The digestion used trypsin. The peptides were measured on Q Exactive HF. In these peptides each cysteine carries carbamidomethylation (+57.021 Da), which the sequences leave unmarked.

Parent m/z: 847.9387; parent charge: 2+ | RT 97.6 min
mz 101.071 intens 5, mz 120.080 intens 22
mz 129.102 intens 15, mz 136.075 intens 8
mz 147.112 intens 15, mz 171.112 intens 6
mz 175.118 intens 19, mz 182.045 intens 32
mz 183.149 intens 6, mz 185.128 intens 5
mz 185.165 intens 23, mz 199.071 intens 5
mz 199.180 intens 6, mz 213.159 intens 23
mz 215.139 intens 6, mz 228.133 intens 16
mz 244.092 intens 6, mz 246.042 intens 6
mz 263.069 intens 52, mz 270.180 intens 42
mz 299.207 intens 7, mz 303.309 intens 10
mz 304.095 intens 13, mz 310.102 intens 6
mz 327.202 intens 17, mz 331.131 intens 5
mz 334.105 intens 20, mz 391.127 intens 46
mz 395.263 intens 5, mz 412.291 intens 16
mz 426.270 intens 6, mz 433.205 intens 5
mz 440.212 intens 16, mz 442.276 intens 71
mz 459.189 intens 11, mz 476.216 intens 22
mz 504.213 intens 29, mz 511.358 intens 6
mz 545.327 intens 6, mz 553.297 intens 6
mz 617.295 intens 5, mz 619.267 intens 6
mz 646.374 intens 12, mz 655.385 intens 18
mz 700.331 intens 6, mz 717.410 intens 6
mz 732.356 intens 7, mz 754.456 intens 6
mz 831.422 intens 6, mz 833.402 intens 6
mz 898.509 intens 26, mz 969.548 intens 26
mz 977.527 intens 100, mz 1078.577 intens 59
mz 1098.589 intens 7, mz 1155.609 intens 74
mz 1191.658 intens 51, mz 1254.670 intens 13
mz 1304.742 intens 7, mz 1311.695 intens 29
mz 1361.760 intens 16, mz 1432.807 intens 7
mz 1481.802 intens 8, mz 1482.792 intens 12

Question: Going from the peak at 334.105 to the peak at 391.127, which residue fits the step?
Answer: That is a gap of 57.022, so it matches glycine (G) (residue mass 57.021).

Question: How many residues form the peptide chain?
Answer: Residue count: 16.

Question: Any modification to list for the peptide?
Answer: Yes: oxidation on M2.

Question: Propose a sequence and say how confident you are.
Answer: DM[+15.9949]AGLLTPYATGELVK - confident

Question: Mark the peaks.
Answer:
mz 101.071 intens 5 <unknown>, mz 120.080 intens 22 <unknown>
mz 129.102 intens 15 <y1-H2O>, mz 136.075 intens 8 <immonium Y>
mz 147.112 intens 15 <y1>, mz 171.112 intens 6 <unknown>
mz 175.118 intens 19 <unknown>, mz 182.045 intens 32 <unknown>
mz 183.149 intens 6 <unknown>, mz 185.128 intens 5 <unknown>
mz 185.165 intens 23 <unknown>, mz 199.071 intens 5 <b2-CH4SO>
mz 199.180 intens 6 <unknown>, mz 213.159 intens 23 <unknown>
mz 215.139 intens 6 <unknown>, mz 228.133 intens 16 <unknown>
mz 244.092 intens 6 <unknown>, mz 246.042 intens 6 <unknown>
mz 263.069 intens 52 <b2>, mz 270.180 intens 42 <unknown>
mz 299.207 intens 7 <unknown>, mz 303.309 intens 10 <unknown>
mz 304.095 intens 13 <unknown>, mz 310.102 intens 6 <unknown>
mz 327.202 intens 17 <unknown>, mz 331.131 intens 5 <unknown>
mz 334.105 intens 20 <b3>, mz 391.127 intens 46 <b4>
mz 395.263 intens 5 <unknown>, mz 412.291 intens 16 <unknown>
mz 426.270 intens 6 <unknown>, mz 433.205 intens 5 <int. TPYA>
mz 440.212 intens 16 <b5-CH4SO>, mz 442.276 intens 71 <unknown>
mz 459.189 intens 11 <unknown>, mz 476.216 intens 22 <a5>
mz 504.213 intens 29 <b5>, mz 511.358 intens 6 <unknown>
mz 545.327 intens 6 <y5>, mz 553.297 intens 6 <b6-CH4SO>
mz 617.295 intens 5 <b6>, mz 619.267 intens 6 <int. PYATGE>
mz 646.374 intens 12 <y6>, mz 655.385 intens 18 <unknown>
mz 700.331 intens 6 <b7-H2O>, mz 717.410 intens 6 <y7>
mz 732.356 intens 7 <unknown>, mz 754.456 intens 6 <unknown>
mz 831.422 intens 6 <unknown>, mz 833.402 intens 6 <unknown>
mz 898.509 intens 26 <unknown>, mz 969.548 intens 26 <unknown>
mz 977.527 intens 100 <y9>, mz 1078.577 intens 59 <y10>
mz 1098.589 intens 7 <unknown>, mz 1155.609 intens 74 <unknown>
mz 1191.658 intens 51 <y11>, mz 1254.670 intens 13 <unknown>
mz 1304.742 intens 7 <y12>, mz 1311.695 intens 29 <unknown>
mz 1361.760 intens 16 <y13>, mz 1432.807 intens 7 <y14>
mz 1481.802 intens 8 <unknown>, mz 1482.792 intens 12 <unknown>

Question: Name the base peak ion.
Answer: m/z 977.527 is labelled y9, which refers to the last 9 residues (PYATGELVK), charge 1+.

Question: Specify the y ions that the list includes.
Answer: y1, y5, y6, y7, y9, y10, y11, y12, y13 and y14.